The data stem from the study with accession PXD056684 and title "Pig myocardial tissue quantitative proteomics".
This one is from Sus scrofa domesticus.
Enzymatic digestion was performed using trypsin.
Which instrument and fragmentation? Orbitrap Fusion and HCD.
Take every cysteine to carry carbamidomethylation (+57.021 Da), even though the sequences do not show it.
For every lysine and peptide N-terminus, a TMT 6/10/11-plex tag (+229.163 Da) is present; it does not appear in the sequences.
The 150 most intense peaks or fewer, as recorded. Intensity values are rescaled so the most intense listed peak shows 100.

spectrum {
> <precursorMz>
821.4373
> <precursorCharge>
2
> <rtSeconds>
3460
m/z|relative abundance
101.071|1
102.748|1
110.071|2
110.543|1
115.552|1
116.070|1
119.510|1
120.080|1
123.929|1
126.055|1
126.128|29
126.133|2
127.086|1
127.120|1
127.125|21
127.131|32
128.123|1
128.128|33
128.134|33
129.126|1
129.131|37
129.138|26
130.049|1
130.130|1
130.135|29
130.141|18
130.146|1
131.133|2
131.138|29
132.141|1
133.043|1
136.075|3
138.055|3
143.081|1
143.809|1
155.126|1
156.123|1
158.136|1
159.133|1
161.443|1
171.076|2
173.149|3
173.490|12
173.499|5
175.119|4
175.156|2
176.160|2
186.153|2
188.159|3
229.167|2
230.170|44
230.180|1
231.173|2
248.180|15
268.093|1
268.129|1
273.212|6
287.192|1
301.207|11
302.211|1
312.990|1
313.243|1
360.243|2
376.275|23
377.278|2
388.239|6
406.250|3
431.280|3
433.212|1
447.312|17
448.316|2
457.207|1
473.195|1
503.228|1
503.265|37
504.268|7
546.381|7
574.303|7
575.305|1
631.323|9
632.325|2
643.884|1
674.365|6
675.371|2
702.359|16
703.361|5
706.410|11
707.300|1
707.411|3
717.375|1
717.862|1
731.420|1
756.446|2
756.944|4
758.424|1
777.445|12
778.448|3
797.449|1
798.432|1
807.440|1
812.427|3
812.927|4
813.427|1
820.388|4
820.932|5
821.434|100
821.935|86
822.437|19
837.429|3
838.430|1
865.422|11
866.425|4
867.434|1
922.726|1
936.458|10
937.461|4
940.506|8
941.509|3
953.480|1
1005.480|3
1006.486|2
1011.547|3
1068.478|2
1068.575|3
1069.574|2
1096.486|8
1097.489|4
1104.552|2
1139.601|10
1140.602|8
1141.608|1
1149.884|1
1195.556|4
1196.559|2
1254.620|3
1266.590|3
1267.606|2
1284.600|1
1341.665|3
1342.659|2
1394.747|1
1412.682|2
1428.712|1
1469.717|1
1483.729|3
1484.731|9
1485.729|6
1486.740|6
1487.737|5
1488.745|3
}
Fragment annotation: reporter ion 126.128; reporter ion 126.133; reporter ion 127.120; reporter ion 127.125; reporter ion 127.131; reporter ion 128.123; reporter ion 128.128; reporter ion 128.134; reporter ion 129.126; reporter ion 129.131; reporter ion 129.138; reporter ion 130.130; reporter ion 130.135; reporter ion 130.141; reporter ion 130.146; reporter ion 131.133; reporter ion 131.138; reporter ion isotope 132.141; Imm-C(cam) 133.043; Imm-Y 136.075; tag ion 230.170; tag ion isotope 231.173; a1 273.212; b1 301.207; b1 isotope 302.211; a2 360.243; y1 376.275; y1 isotope 377.278; b2 388.239; y2 447.312; y2 isotope 448.316; b3 503.265; b3 isotope 504.268; y3 546.381; b4 574.303; b4 isotope 575.305; b5 631.323; b5 isotope 632.325; a6 674.365; a6 isotope 675.371; b6 702.359; b6 isotope 703.361; y4 706.410; y4 isotope 707.411; y5 777.445; y5 isotope 778.448; precursor-H2O++ 812.427; precursor-NH3++ 812.927; precursor-NH3++ isotope 813.427; precursor++ 821.434; precursor++ isotope 821.935; precursor++ 2nd isotope 822.437; a7 837.429; a7 isotope 838.430; b7 865.422; b7 isotope 866.425; b7 2nd isotope 867.434; b8 936.458; b8 isotope 937.461; y6 940.506; y6 isotope 941.509; y7 1011.547; y8 1068.575; y8 isotope 1069.574; b9 1096.486; b9 isotope 1097.489; y9 1139.601; y9 isotope 1140.602; y9 2nd isotope 1141.608; b10 1195.556; b10 isotope 1196.559; y10 1254.620; b11 1266.590; y11 1341.665; y11 isotope 1342.659
Ranking:
  ASDAGAYACVAK | very high, 99%
Chemical formula: C65[13C]8H118N16[15N]2O22S
Monoisotopic mass: 1640.8598 Da
Precursor mass error: +0.2 ppm
Explained intensity: 84%
Backbone bonds with an ion: 11 of 11
Residues the ladder does not order: none